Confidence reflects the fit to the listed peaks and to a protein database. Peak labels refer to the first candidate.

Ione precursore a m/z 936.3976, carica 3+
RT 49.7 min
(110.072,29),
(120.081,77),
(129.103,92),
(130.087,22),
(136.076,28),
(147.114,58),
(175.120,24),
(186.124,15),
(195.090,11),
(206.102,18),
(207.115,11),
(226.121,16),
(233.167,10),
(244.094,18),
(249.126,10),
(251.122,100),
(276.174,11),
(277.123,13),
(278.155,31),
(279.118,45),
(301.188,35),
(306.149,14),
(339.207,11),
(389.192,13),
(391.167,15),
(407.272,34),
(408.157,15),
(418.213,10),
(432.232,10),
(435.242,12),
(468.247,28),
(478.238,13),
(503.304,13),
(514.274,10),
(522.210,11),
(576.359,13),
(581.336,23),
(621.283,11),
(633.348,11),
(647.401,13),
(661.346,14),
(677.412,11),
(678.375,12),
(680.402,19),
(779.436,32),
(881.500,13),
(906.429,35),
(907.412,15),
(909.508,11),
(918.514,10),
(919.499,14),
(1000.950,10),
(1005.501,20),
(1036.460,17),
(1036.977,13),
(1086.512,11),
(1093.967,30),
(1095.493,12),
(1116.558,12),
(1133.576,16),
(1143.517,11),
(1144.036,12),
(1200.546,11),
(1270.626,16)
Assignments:
251.122 → a2
129.103 → y1-H2O
120.081 → imm. F
147.114 → y1
279.118 → b2
906.429 → y8
278.155 → y2
1093.967 → y19²⁺
110.072 → imm. H
130.087 → y1-NH3
1005.501 → y9
244.094 → EN internal
1036.460 → y18²⁺
1270.626 → y11
1133.576 → y10
408.157 → b3
391.167 → FEN internal
478.238 → y4
389.192 → y3-H2O
277.123 → FE internal
522.210 → b4
1143.517 → y20²⁺
1200.546 → y21²⁺
621.283 → b5
1000.950 → y17²⁺
249.126 → FE-CO internal
First choice: MFENVDANDDEEQHQVGEELAEMK
Probability: 90%
Formula: C115H175N31O47S2 | Intensity explained: 55% | Backbone bonds with an ion: 13 of 23 | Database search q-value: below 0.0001

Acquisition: Digestion enzyme: trypsin. Dissociation method: HCD.